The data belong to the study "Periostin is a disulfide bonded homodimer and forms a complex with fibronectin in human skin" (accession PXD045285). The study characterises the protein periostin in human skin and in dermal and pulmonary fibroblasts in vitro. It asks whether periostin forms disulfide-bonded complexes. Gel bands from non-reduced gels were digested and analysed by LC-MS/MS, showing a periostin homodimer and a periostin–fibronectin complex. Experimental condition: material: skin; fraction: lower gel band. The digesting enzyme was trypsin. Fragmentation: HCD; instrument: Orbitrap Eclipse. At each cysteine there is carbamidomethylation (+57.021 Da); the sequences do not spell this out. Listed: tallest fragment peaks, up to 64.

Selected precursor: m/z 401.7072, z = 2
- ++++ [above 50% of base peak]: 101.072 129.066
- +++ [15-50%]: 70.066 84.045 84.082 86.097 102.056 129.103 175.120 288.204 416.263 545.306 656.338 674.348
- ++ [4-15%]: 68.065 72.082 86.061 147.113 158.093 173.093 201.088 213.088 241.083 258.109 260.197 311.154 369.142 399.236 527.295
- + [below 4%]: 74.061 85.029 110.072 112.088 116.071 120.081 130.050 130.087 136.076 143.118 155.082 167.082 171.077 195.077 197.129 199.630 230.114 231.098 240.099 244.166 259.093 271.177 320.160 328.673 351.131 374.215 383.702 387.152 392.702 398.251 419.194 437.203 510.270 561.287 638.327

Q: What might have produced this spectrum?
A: GAEEQLR 98%

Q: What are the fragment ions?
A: 84.045 is immonium E-H2O, 86.097 is immonium L/I, 101.072 is a2, 102.056 is immonium E, 112.088 is immonium R-NH3, 129.066 is b2, 158.093 is y1-NH3, 173.093 is int. AE-CO, 175.120 is y1, 201.088 is int. AE, 230.114 is a3, 231.098 is int. EE-CO, 240.099 is b3-H2O, 241.083 is int. EE-H2O, 258.109 is b3, 259.093 is int. EE, 271.177 is y2-NH3, 288.204 is y2, 328.673 is y5-H2O++, 369.142 is b4-H2O, 387.152 is b4, 392.702 is precursor-H2O++, 398.251 is y3-H2O, 399.236 is y3-NH3, 416.263 is y3, 527.295 is y4-H2O, 545.306 is y4, 656.338 is y5-H2O, 674.348 is y5

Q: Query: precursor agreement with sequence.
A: By calculation the m/z is 401.7063, which means an error of +2.2 ppm.

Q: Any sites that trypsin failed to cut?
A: Zero missed sites.

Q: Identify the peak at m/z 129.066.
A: m/z 129.066: b2, the first 2 residues (GA), charge 1+.